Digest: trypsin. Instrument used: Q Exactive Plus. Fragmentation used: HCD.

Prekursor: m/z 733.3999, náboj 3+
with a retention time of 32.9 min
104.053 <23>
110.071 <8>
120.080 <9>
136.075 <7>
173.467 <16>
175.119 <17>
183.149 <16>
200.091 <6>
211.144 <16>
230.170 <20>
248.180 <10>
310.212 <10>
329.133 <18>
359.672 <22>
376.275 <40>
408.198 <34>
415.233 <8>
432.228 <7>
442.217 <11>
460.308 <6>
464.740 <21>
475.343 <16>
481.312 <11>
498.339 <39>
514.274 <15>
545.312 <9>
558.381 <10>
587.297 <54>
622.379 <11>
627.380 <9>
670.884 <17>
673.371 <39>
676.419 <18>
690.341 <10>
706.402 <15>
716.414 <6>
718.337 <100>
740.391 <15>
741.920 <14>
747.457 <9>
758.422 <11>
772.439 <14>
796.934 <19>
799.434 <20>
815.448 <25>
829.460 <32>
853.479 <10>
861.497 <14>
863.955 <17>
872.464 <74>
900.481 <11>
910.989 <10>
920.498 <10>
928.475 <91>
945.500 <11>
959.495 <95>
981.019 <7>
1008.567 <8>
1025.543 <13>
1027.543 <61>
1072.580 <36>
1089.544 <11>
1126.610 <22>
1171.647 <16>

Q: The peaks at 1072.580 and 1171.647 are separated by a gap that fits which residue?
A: The distance between the peaks is 99.067, which fits the residue mass of valine (V), 99.068.

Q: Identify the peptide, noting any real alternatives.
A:
1. (tmt)-ENNMPIVVLSGGMEPIIR (99%)

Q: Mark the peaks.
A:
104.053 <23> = M immonium
110.071 <8> = ?
120.080 <9> = ?
136.075 <7> = ?
173.467 <16> = ?
175.119 <17> = y1
183.149 <16> = internal PI-CO
200.091 <6> = ?
211.144 <16> = internal PI
230.170 <20> = intact tag
248.180 <10> = ?
310.212 <10> = internal PIV
329.133 <18> = ?
359.672 <22> = ?
376.275 <40> = ?
408.198 <34> = ?
415.233 <8> = ?
432.228 <7> = ?
442.217 <11> = ?
460.308 <6> = ?
464.740 <21> = ?
475.343 <16> = ?
481.312 <11> = y4-NH3
498.339 <39> = y4
514.274 <15> = ?
545.312 <9> = ?
558.381 <10> = ?
587.297 <54> = b3
622.379 <11> = ?
627.380 <9> = y5
670.884 <17> = ?
673.371 <39> = ?
676.419 <18> = ?
690.341 <10> = a4
706.402 <15> = ?
716.414 <6> = ?
718.337 <100> = b4
740.391 <15> = ?
741.920 <14> = ?
747.457 <9> = ?
758.422 <11> = y6
772.439 <14> = ?
796.934 <19> = ?
799.434 <20> = ?
815.448 <25> = y7
829.460 <32> = ?
853.479 <10> = ?
861.497 <14> = ?
863.955 <17> = ?
872.464 <74> = y8
900.481 <11> = a6
910.989 <10> = ?
920.498 <10> = y17 2+
928.475 <91> = b6
945.500 <11> = ?
959.495 <95> = y9
981.019 <7> = ?
1008.567 <8> = ?
1025.543 <13> = ?
1027.543 <61> = b7
1072.580 <36> = y10
1089.544 <11> = ?
1126.610 <22> = b8
1171.647 <16> = y11
Likely interfering peptide: (tmt)-SDLQVGMELEDAAYEEWK(tmt)K(tmt)/4 at m/z 732.88, with 376.275 y1; 432.228 b2; 545.312 b3; 673.371 b4; 772.439 b5; 829.460 b6; 1089.544 b8